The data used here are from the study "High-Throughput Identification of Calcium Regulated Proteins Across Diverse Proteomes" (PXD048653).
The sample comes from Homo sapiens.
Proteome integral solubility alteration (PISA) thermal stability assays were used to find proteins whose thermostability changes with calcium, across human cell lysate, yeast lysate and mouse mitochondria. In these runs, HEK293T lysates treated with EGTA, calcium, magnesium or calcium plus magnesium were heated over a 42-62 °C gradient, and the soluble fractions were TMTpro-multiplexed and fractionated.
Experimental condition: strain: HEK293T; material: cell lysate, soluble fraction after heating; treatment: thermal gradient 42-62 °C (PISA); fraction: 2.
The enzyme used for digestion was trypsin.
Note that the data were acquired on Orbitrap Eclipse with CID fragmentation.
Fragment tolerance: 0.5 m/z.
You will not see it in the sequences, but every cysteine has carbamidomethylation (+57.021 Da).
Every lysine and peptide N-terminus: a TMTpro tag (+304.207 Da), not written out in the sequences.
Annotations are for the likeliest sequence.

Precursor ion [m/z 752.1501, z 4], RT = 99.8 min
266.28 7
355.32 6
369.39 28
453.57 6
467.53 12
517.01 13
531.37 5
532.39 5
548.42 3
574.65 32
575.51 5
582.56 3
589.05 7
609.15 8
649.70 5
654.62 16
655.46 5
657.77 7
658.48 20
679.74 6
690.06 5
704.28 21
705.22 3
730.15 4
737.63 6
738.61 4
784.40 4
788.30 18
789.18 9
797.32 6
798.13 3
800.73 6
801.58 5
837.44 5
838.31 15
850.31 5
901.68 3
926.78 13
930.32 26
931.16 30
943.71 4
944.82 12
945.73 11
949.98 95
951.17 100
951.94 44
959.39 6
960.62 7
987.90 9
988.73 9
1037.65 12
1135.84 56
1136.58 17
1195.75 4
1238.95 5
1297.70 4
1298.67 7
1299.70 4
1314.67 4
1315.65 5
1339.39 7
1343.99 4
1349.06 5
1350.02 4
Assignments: y4+ = 531.37 | y4++ = 266.28 | y9++ = 609.15 | y10+ = 1314.67 | y10++ = 657.77 | y15++ = 930.32 | y16++ = 987.90 | b1+ = 737.63 | b1++ = 369.39 | b3++ = 467.53 | b4++ = 517.01 | b5++ = 574.65 | b6++ = 654.62 | b7++ = 704.28 | b19+++ = 944.82
Top candidate: KPVVDCVVSVPCFYTDAERR - almost certain
Modified residues: only the fixed ones
Chemical formula: C120[13C]14H215N31[15N]4O38S2
Calculated monoisotopic mass: 3004.5760 Da
Matched intensity: 25%
Cleavages seen: 10 of 19
Source protein: Heat shock 70 kDa protein 4 (HSPA4, P34932)
Location: 135-154
Residues whose order the peaks leave open: P2-V3, V8-V10, C12-D16, A17-R19